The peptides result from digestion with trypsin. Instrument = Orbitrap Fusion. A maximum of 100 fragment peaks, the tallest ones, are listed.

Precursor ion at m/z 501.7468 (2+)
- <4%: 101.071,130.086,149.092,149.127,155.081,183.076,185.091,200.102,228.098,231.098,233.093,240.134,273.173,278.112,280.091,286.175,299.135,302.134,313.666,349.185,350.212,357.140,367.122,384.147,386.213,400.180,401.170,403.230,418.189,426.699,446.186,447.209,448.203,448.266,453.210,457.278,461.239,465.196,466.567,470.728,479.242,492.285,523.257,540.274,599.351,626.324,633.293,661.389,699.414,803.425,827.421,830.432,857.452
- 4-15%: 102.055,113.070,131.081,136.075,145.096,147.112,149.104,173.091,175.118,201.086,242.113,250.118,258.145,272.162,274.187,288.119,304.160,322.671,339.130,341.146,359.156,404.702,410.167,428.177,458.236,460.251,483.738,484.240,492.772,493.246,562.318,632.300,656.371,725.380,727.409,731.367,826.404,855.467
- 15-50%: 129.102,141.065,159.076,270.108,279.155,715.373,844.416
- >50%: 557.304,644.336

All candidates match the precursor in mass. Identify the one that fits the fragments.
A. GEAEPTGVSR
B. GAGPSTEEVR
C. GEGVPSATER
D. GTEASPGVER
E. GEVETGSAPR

Choice D (GTEASPGVER). In terms of matched b and y ions, the counts are 1 for A, 3 for B, 2 for C, 14 for D and 1 for E.

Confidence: confident
Peak annotations: 102.055 immonium E, 131.081 a2, 141.065 b2-H2O, 155.081 internal PG, 159.076 b2, 173.091 internal EA-CO, 175.118 y1, 183.076 internal EA-H2O, 185.091 internal SP, 201.086 internal EA, 231.098 internal TE, 242.113 internal SPG, 270.108 b3-H2O, 279.155 y5^2, 288.119 b3, 302.134 internal TEA, 304.160 y2, 313.666 y6-H2O^2, 322.671 y6^2, 341.146 b4-H2O, 349.185 y7-H2O^2, 359.156 b4, 403.230 y3, 428.177 b5-H2O, 446.186 b5, 460.251 y4, 540.274 y5-NH3, 557.304 y5, 626.324 y6-H2O, 644.336 y6, 715.373 y7, 826.404 y8-H2O, 844.416 y8